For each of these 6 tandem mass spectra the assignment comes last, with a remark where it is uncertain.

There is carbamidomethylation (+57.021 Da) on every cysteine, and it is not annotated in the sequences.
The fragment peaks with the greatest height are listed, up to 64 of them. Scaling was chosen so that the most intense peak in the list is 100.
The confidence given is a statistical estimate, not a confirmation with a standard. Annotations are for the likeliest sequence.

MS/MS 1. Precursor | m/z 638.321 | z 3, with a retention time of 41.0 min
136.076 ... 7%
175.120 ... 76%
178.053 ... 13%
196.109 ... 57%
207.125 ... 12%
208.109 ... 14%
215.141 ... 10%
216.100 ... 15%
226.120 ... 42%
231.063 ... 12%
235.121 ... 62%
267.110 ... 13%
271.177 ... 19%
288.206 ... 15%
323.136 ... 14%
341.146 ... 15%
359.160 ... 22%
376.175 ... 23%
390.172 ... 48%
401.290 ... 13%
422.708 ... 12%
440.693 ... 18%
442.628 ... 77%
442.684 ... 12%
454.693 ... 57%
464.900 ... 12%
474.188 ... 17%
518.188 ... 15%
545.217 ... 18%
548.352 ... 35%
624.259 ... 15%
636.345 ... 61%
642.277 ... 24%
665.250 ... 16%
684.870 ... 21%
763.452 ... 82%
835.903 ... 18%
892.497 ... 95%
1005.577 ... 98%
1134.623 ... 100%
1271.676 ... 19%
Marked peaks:
  175.120 y1 +R
  288.206 y2 +L
  401.290 y3 +I
  548.352 y4 +F
  763.452 y6 +SQ
  892.497 y7 +E
  1005.577 y8 +L
  1134.623 y9 +E
  1271.676 y10 +H
  636.345 y10++
  684.870 y11++ +P
  359.160 b3 +(fo)-SKD
  474.188 b4 +D
  545.217 b5 +A
  642.277 b6 +P
  390.172 b7++ +H
  454.693 b8++ +E
  271.177 y2-NH3
  226.120 b2-H2O
  341.146 b3-H2O
  624.259 b6-H2O
  207.125 int(PH-CO)
  216.100 int(SQ)
  231.063 int(DD)
  235.121 int(PH)
  267.110 int(HE)
Rank 1: (fo)-SKDDAPHELESQFILR
Posterior probability: 85%
Not ruled out: none in contention

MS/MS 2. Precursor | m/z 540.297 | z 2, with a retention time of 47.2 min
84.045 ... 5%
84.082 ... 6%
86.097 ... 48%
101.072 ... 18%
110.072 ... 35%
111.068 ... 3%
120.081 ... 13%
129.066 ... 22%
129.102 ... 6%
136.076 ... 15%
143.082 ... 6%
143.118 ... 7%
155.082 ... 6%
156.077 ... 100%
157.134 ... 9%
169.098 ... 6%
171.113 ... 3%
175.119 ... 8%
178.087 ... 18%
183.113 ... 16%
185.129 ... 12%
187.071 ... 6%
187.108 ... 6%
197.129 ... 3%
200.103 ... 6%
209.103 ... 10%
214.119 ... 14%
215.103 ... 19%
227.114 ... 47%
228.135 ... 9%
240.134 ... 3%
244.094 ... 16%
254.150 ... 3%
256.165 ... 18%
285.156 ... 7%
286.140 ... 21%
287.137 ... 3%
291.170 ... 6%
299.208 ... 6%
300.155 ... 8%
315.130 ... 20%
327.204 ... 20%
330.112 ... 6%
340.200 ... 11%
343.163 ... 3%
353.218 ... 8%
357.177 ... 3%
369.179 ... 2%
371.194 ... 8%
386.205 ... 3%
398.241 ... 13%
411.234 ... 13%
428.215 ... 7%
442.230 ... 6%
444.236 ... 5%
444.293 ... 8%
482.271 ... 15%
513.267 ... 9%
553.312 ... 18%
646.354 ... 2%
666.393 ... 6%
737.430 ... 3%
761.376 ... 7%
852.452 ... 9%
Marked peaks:
  156.077 y1 +H
  227.114 y2 +A
  340.200 y3 +L
  411.234 y4 +A
  482.271 y5 +A
  553.312 y6 +A
  666.393 y7 +L
  737.430 y8 +A
  852.452 y9 +D
  129.066 b2 +GA
  228.135 b3 +V
  343.163 b4 +D
  209.103 y2-H2O
  101.072 a2
  143.082 int(AA)
  143.118 int(AV-CO)
  157.134 int(AL-CO)
  171.113 int(AV)
  185.129 int(AL)
  187.071 int(DA)
  187.108 int(VD-CO)
  214.119 int(AAA)
  215.103 int(VD)
  256.165 int(ALA)
  286.140 int(AVD)
  300.155 int(DAL)
  327.204 int(ALAA)
  357.177 int(AVDA)
  371.194 int(DALA)
  86.097 imm. L/I
  110.072 imm. H
Rank 1: GAVDALAAALAH
Posterior probability: 99%
Not ruled out: none in contention

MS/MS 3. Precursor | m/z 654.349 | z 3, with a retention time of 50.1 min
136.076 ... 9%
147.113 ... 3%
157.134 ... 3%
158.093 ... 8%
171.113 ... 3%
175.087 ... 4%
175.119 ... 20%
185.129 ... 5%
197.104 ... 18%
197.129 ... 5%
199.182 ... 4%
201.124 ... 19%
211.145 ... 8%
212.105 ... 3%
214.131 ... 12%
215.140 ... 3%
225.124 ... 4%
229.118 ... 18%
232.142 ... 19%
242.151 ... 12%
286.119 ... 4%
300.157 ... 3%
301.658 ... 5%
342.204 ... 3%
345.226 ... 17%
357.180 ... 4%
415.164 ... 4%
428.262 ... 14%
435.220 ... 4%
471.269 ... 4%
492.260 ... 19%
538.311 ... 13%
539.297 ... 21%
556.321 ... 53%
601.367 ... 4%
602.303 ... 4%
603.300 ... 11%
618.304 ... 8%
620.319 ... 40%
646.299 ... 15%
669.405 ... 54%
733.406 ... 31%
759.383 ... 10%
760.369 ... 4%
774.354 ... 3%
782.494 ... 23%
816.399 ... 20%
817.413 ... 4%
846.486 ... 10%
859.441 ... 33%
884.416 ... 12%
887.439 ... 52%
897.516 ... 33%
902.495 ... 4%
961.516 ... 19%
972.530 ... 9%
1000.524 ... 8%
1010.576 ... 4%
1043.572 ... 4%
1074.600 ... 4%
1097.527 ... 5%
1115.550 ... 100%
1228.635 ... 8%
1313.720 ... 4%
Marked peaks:
  175.119 y1 +R
  232.142 y2 +G
  345.226 y3 +L
  492.260 y4 +M(ox)
  620.319 y5 +Q
  733.406 y6 +L
  846.486 y7 +I
  961.516 y8 +D
  1074.600 y9 +L
  214.131 b2 +GR
  646.299 b5 +W(ox)TE
  759.383 b6 +L
  816.399 b7 +G
  887.439 b8 +A
  1000.524 b9 +L
  1115.550 b10 +D
  1228.635 b11 +I
  158.093 y1-NH3
  428.262 y4-CH4SO
  556.321 y5-CH4SO
  603.300 y5-NH3
  669.405 y6-CH4SO
  782.494 y7-CH4SO
  897.516 y8-CH4SO
  197.104 b2-NH3
  435.220 b8-H2O++
  618.304 a5
  859.441 a8
  972.530 a9
  157.134 int(AL-CO)
  171.113 int(LG)
  185.129 int(AL)
  201.124 int(LD-CO)
  229.118 int(LD)
  242.151 int(LQ)
  300.157 int(ELG)
  342.204 int(LDI)
  357.180 int(GALD)
Rank 1: GRW(ox)TELGALDILQM(ox)LGR
Posterior probability: 70%
Not ruled out: none in contention

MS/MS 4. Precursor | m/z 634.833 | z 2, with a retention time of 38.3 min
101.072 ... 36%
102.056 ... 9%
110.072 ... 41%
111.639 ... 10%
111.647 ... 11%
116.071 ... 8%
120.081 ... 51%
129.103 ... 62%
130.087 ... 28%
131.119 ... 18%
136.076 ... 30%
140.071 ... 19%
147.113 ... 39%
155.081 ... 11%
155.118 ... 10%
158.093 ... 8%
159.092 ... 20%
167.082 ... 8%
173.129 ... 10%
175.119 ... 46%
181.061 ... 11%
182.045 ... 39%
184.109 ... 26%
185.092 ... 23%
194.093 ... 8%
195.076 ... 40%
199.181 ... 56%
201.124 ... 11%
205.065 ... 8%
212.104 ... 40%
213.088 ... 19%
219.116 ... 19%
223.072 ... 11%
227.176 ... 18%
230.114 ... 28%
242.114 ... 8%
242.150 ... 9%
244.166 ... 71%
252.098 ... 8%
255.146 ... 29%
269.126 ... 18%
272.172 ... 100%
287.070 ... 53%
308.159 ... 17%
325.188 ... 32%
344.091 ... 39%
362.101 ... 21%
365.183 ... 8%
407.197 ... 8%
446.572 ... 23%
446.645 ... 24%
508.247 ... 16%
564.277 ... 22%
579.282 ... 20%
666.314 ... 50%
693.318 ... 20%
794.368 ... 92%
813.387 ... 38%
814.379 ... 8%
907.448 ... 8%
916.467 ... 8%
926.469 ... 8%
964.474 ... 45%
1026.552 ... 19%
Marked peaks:
  147.113 y1 +K
  244.166 y2 +P
  407.197 y3 +M(diox)
  508.247 y4 +T
  579.282 y5 +A
  666.314 y6 +S
  813.387 y7 +F
  926.469 y8 +L
  230.114 b2 +QT
  129.103 y1-H2O
  130.087 y1-NH3
  212.104 b2-H2O
  213.088 b2-NH3
  325.188 b3-H2O
  101.072 a1
  120.081 imm. F
Rank 1: QTLLFSATM(diox)PK
Posterior probability: 90%
Not ruled out: none in contention

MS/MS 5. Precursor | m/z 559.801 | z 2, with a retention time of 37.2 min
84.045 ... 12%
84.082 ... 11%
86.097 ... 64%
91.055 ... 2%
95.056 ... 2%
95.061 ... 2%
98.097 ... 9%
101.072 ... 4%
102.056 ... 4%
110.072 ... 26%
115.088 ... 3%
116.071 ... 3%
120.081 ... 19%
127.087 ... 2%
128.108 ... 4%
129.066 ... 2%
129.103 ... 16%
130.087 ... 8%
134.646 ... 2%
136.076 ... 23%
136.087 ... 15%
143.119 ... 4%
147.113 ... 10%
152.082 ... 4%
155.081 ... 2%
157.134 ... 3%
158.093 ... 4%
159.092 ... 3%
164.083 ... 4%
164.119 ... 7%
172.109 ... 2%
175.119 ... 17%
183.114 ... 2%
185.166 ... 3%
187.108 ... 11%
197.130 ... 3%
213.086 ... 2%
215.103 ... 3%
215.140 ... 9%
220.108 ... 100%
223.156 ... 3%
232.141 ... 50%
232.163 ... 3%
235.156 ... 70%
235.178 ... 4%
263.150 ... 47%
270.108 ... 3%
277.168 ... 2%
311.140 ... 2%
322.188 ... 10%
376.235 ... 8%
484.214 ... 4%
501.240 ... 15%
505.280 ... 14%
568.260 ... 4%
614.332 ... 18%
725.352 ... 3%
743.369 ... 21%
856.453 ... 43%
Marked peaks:
  175.119 y1 +R
  232.141 y2 +G
  501.240 y5 +GPD
  614.332 y6 +I
  743.369 y7 +E
  856.453 y8 +I
  263.150 b2 +(+26)-VH
  376.235 b3 +I
  505.280 b4 +E
  158.093 y1-NH3
  484.214 y5-NH3
  725.352 y7-H2O
  98.097 a1
  235.156 a2
  127.087 int(GP-CO)
  155.081 int(GP)
  213.086 int(PD)
  270.108 int(GPD)
  84.045 imm. E-H2O
  86.097 imm. L/I
  102.056 imm. E
  110.072 imm. H
Rank 1: (+26)-VHIEIGPDGR
Posterior probability: 90%
Not ruled out: none in contention

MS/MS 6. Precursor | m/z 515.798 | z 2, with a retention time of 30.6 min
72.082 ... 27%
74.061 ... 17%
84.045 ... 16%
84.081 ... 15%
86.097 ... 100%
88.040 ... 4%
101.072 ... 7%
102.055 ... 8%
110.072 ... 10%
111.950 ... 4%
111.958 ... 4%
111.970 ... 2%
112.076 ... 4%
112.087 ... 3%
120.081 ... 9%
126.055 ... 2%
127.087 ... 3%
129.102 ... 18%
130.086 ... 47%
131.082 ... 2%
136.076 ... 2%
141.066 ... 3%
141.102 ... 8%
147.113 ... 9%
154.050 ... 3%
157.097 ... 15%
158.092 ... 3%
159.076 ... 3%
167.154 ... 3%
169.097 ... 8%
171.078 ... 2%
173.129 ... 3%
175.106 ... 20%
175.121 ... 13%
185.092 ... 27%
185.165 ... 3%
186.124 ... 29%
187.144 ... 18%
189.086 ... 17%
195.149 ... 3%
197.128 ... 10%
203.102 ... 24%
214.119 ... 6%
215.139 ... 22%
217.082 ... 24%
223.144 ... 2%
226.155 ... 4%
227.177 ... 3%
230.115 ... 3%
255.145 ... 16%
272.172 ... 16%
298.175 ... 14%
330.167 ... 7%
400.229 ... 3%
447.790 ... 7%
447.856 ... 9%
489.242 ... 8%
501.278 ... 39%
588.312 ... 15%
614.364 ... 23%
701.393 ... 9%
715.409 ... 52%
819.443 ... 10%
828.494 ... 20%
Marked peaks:
  175.121 y1 +R
  272.172 y2 +P
  400.229 y3 +Q
  501.278 y4 +T
  614.364 y5 +I
  715.409 y6 +T
  828.494 y7 +L
  203.102 b2 +TT
  158.092 y1-NH3
  255.145 y2-NH3
  185.092 b2-H2O
  298.175 b3-H2O
  74.061 a1
  175.106 a2
  187.144 int(TL-CO)
  197.128 int(TL-H2O)
  215.139 int(TL)
  230.115 int(TQ)
  84.045 imm. Q-NH3
  86.097 imm. L/I
  101.072 imm. Q
  112.087 imm. R-NH3
Rank 1: TTLTITQPR
Posterior probability: 99%
Not ruled out: none in contention

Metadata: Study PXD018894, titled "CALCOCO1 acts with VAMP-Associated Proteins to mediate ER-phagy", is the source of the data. This one is from Homo sapiens. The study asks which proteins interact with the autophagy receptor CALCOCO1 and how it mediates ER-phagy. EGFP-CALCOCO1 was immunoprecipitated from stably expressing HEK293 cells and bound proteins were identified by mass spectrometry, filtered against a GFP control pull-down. Sample details: strain: Flp-In T-REx HEK293; material: cell lysate; genotype: stable expression of EGFP-CALCOCO1; treatment: bait: EGFP-CALCOCO1; extract: GFP immunoprecipitate. Digestion: trypsin. Fragmentation: HCD; instrument: Q Exactive.